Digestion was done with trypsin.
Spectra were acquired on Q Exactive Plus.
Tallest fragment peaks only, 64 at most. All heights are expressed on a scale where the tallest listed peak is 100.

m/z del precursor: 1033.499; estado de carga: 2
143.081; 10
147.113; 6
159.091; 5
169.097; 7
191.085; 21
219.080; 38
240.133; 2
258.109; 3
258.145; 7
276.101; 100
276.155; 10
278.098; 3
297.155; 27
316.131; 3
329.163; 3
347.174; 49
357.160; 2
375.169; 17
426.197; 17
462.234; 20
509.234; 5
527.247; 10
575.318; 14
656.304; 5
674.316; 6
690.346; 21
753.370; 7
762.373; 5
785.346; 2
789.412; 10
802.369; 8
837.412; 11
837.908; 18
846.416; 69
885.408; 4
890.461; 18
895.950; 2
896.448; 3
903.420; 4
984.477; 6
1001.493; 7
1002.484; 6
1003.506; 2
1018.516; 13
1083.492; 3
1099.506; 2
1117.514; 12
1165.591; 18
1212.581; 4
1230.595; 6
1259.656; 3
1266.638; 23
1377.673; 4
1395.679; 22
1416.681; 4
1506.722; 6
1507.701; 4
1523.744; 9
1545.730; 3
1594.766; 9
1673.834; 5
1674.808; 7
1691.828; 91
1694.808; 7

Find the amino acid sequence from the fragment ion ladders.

Charge 2+ and m/z 1033.499 put the neutral mass of the precursor at 2064.983 Da.

y fragments, read from the C-terminus, starting with one water and one proton (19.018):
y1 147.113: +128.095 = K
y2 276.155: +129.042 = E
y3 462.234: +186.079 = W
y4 575.318: +113.084 = L/I
y5 690.346: +115.028 = D
y6 789.412: +99.066 = V
y7 890.461: +101.049 = T
y8 1018.516: +128.055 = Q
y9 1165.591: +147.075 = F
y10 1266.638: +101.047 = T
y11 1395.679: +129.041 = E
y12 1523.744: +128.065 = Q
y13 1594.766: +71.022 = A
y14 1691.828: +97.062 = P
Step from the final y ion to the whole peptide (MH+): 374.16 = a gap of unknown composition

b ions, from the N-terminus, starting at a proton (1.007):
b2 219.080: +218.073 = a gap that could be A + M(+15.99), or M + S
b3 276.101: +57.021 = G
b4 375.169: +99.068 = V

Sequence with mass gaps: [218.073 Da]GVPAQETFQTVDLWEK. Leu and Ile weigh the same, so both are written L.

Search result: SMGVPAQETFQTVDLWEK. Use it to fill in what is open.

SM accounts for the 218.073 gap (calc. 218.073).
Total: 2064.983 Da calculated, 2064.983 Da from the precursor.

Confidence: near certain, 99%
Labelled peaks: 276.101 b3, 1691.828 y14, 846.416 y14^2+, 347.174 a4, 219.080 b2, 297.155 internal PAQ, 1266.638 y10, 1395.679 y11, 191.085 a2, 690.346 y5, 462.234 y3, 1165.591 y9, 890.461 y7, 837.908 y14-NH3^2+, 375.169 b4, 426.197 internal PAQE, 575.318 y4, 1018.516 y8, 837.412 y14-H2O^2+, 789.412 y6, 276.155 y2, 527.247 internal PAQET, 1523.744 y12, 1594.766 y13, 258.145 y2-H2O, 169.097 internal PA, 1001.493 y8-NH3, 1674.808 y14-NH3, 753.370 y12-H2O^2+, 147.113 y1, 674.316 internal PAQETF, 1506.722 y12-NH3, 159.091 imm W, 762.373 y12^2+, 1377.673 y11-H2O, 258.109 internal QE, 896.448 y15^2+ 13C, 316.131 internal WE, 357.160 b4-H2O, 895.950 y15^2+